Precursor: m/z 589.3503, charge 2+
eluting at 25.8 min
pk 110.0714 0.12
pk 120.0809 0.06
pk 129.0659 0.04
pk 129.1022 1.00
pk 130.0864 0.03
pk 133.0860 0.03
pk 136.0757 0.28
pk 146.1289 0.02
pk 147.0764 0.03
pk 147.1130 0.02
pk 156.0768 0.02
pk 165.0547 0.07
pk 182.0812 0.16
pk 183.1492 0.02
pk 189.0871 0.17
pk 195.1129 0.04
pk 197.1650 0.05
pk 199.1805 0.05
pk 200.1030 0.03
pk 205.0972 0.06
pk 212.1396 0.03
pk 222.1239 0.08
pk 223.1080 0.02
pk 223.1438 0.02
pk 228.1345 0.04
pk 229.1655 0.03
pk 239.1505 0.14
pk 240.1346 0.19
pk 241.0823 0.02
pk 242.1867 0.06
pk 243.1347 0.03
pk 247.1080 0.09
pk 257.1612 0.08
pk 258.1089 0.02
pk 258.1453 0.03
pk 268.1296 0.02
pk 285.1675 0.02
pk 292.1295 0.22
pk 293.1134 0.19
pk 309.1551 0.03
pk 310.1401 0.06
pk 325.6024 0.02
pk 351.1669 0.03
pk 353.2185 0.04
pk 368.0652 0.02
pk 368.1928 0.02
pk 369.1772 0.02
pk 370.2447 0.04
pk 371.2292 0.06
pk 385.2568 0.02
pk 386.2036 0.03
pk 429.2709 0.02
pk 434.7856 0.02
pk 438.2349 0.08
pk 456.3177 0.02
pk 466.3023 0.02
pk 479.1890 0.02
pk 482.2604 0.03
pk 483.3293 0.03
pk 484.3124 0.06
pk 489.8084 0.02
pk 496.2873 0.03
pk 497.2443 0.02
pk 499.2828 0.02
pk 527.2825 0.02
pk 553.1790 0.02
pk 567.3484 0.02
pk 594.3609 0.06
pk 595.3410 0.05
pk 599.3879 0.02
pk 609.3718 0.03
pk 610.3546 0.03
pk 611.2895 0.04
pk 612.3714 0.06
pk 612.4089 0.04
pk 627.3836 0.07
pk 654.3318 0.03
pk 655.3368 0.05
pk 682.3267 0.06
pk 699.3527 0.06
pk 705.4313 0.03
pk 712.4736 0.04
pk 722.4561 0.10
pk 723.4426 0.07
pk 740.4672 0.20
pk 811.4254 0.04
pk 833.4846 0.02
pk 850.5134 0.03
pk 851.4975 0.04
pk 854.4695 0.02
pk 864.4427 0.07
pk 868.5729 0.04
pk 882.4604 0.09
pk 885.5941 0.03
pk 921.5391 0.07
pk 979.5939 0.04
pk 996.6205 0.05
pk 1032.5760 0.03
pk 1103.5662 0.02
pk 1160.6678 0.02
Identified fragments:
| m/z | ion |
|---|---|
| 136.0757 | imm. Y |
| 182.0812 | y1 |
| 229.1655 | a2 |
| 239.1505 | b2-H2O |
| 240.1346 | b2-NH3 |
| 257.1612 | b2 |
| 292.1295 | y2-H2O |
| 293.1134 | y2-NH3 |
| 310.1401 | y2 |
| 353.2185 | int KEL-H2O |
| 368.1928 | int QKE-H2O |
| 370.2447 | int LKQ |
| 371.2292 | int KEL |
| 385.2568 | b3 |
| 386.2036 | int QKE |
| 434.7856 | b7^2 |
| 438.2349 | y3 |
| 483.3293 | int LLKQ |
| 484.3124 | int KELL |
| 489.8084 | b8-H2O^2 |
| 496.2873 | b4-H2O |
| 599.3879 | a5 |
| 609.3718 | b5-H2O |
| 610.3546 | b5-NH3 |
| 627.3836 | b5 |
| 712.4736 | a6 |
| 722.4561 | b6-H2O |
| 723.4426 | b6-NH3 |
| 740.4672 | b6 |
| 921.5391 | y7 |
| 979.5939 | b8-NH3 |
| 996.6205 | b8 |
| 1032.5760 | y8-NH3 |
Match: KQKELLKQY
Confidence in the match: firm
PTMs: none
Theoretical neutral mass: 1176.6867 Da
Share of listed intensity explained: 41%
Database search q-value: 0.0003
Source protein: ATP-binding cassette sub-family F member 1 (ABCF1, Q8NE71)
Protein positions: 543-551
Neutral mass: 1176.686 Da
Order taken from the database: K1-Q2, E4-L5

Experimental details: The sample originates from Homo sapiens. Sample details: material: lung tumor tissue; clinical group: non-small cell lung carcinoma; extract: MHC class I immunoprecipitation (W6/32), eluted peptides. Protease: none. The instrument in this experiment was orbitrap.